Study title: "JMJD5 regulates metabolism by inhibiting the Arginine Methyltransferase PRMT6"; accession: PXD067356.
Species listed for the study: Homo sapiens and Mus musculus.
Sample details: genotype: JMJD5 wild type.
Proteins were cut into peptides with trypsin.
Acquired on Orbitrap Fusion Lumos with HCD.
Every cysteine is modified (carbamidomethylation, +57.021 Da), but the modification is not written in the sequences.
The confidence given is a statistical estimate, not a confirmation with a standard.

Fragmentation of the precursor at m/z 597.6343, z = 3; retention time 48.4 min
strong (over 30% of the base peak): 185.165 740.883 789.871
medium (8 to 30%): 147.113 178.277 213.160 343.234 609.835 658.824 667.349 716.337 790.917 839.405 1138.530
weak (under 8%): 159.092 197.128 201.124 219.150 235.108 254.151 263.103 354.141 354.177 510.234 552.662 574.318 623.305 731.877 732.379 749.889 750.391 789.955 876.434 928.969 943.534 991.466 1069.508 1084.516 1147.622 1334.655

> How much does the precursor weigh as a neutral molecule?
That works out to 1789.881 Da: (m/z − 1.00728) × 3.

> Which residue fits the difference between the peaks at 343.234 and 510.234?
It works out to 167.000, which fits serine (S) with phosphorylation (residue mass 166.998).

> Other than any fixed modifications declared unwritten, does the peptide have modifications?
Yes, this peptide has phosphorylation on S12.

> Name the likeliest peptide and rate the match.
IVFDAGFFRVES(ph)PVK
P(correct): 98%

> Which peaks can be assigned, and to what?
* 147.113 = y1
* 185.165 = a2
* 197.128 = int(PV)
* 213.160 = b2
* 235.108 = int(FD-CO)
* 263.103 = int(FD)
* 343.234 = y3
* 510.234 = y4
* 574.318 = y10-H3PO4^2+
* 609.835 = y11-H3PO4^2+
* 623.305 = y10^2+
* 658.824 = y11^2+
* 667.349 = y12-H3PO4^2+
* 716.337 = y12^2+
* 732.379 = b7-H2O
* 740.883 = y13-H3PO4^2+
* 789.871 = y13^2+
* 839.405 = y14^2+
* 876.434 = y7-H2O
* 943.534 = y8-H3PO4
* 1147.622 = y10-H3PO4

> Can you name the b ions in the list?
b2.

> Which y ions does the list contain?
y1, y3, y4, y10, y11, y12, y13 and y14.